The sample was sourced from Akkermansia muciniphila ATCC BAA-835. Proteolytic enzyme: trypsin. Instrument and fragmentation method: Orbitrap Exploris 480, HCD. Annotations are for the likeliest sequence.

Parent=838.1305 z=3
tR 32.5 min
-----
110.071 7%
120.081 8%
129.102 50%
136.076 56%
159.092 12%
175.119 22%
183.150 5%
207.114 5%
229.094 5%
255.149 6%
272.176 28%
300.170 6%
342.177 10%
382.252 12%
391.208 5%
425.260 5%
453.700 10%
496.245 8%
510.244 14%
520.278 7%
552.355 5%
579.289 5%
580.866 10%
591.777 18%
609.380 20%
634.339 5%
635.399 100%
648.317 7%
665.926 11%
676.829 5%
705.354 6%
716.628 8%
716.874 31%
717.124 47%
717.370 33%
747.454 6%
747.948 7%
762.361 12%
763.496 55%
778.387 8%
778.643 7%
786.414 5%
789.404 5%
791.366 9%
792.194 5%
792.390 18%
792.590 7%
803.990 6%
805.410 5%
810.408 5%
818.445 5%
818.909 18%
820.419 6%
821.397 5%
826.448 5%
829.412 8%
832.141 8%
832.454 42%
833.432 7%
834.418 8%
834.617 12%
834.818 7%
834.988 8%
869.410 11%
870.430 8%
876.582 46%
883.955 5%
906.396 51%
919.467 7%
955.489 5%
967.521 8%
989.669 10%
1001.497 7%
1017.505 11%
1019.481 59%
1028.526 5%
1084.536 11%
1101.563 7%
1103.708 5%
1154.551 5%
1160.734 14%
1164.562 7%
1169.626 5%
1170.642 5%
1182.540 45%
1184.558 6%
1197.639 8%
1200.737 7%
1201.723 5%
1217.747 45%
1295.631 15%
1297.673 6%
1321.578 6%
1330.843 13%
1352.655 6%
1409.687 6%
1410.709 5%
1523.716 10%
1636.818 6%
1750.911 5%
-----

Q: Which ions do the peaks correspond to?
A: 175.119 [y1 +R], 425.260 [y3 +HL], 635.399 [y5 +PL], 763.496 [y6 +K], 382.252 [y6^2], 876.582 [y7 +I], 989.669 [y8 +L], 1103.708 [y9 +N], 552.355 [y9^2], 1160.734 [y10 +G], 580.866 [y10^2], 1217.747 [y11 +G], 609.380 [y11^2], 1330.843 [y12 +L], 665.926 [y12^2], 747.454 [y13^2 +Y], 803.990 [y14^2 +I], 391.208 [b3 +SFR], 579.289 [b5 +TS], 791.366 [b7 +PD], 906.396 [b8 +D], 453.700 [b8^2], 1019.481 [b9 +I], 510.244 [b9^2], 1182.540 [b10 +Y], 591.777 [b10^2], 1295.631 [b11 +L], 648.317 [b11^2], 1352.655 [b12 +G], 676.829 [b12^2], 1409.687 [b13 +G], 1523.716 [b14 +N], 762.361 [b14^2], 1636.818 [b15 +L], 818.909 [b15^2], 1169.626 [b21^2], 1200.737 [y11-NH3], 207.114 [a2], 1154.551 [a10], 832.454 [parent-NH3^3], 229.094 [internal GGN], 342.177 [internal LGGN], 110.071 [immonium H], 120.081 [immonium F], 136.076 [immonium Y]

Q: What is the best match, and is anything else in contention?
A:
#1 SFRTSPDDIYLGGNLIKPLHLR (confidence 99%)

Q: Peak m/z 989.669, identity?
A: That peak, m/z 989.669, is y8: the last 8 residues (LIKPLHLR), charge 1+.